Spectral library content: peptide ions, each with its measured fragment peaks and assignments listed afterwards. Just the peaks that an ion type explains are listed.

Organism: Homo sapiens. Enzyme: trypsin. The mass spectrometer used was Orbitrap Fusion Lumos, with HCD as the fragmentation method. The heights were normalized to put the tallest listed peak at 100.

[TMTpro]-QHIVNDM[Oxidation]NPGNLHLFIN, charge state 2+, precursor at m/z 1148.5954
110.07 43 H immonium
223.16 20 internal HI-CO
251.15 43 internal HI
269.12 20 internal NPG
305.21 14 intact tag
364.23 21 internal LHL
382.21 21 internal PGNL
398.22 19 internal HLF
405.28 15 a1
433.27 77 b1
511.30 15 internal LHLF
519.27 23 internal PGNLH
542.34 30 a2
570.33 100 b2
632.35 24 internal PGNLHL
636.82 45 b8 2+
643.36 35 y5
655.42 31 a3
683.42 92 b3
770.88 62 b11 2+
782.48 63 b4
827.42 96 b12 2+
887.44 26 b13-NH3 2+
895.95 84 b13 2+
896.53 30 b5
952.49 38 b14 2+
1007.53 13 y9-NH3
1011.55 80 b6
1024.56 37 y9
1026.03 32 b15 2+
1094.59 20 b7-CH4SO
1116.59 20 prec-CH4SO 2+
1158.59 14 b7
1208.63 74 b8-CH4SO
1272.63 60 b8
1476.75 23 b11-CH4SO
1540.75 25 b11
1589.83 20 b12-CH4SO
1653.83 22 b12
Confidence in the match: 99%

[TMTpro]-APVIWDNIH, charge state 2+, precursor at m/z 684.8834
110.07 31 H immonium
156.08 100 y1
159.09 22 W immonium
169.13 2 internal PV-CO
197.13 3 internal PV
230.08 2 internal DN
251.15 3 y2-H2O
269.16 11 y2
300.17 3 internal IW
302.11 11 internal WD
305.21 5 intact tag
310.21 4 internal PVI
348.26 7 a1
376.25 50 b1
383.20 6 y3
415.20 5 internal IWD
416.16 9 internal WDN
473.31 2 b2
496.29 2 internal PVIW
498.23 6 y4
529.24 4 internal IWDN
544.38 8 a3
572.37 56 b3
611.32 5 internal PVIWD
667.28 2 y5-NH3
676.37 4 prec-NH3 2+
725.36 6 internal PVIWDN
797.40 3 y6
843.54 3 a5
871.54 6 b5
986.56 23 b6
993.52 6 y8
1072.61 4 a7
1100.61 34 b7
1185.70 4 a8
1213.69 9 b8
Confidence in the match: 99%

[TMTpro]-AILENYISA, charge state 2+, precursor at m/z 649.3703
136.08 100 Y immonium
177.09 14 y2
272.16 2 y3-H2O
290.17 3 y3
357.18 4 internal LEN
376.25 16 b1
461.34 3 a2
489.34 36 b2
602.42 37 b3
731.46 31 b4
817.51 5 a5
845.51 61 b5
980.57 4 a6
1008.57 10 b6
Confidence in the match: 99%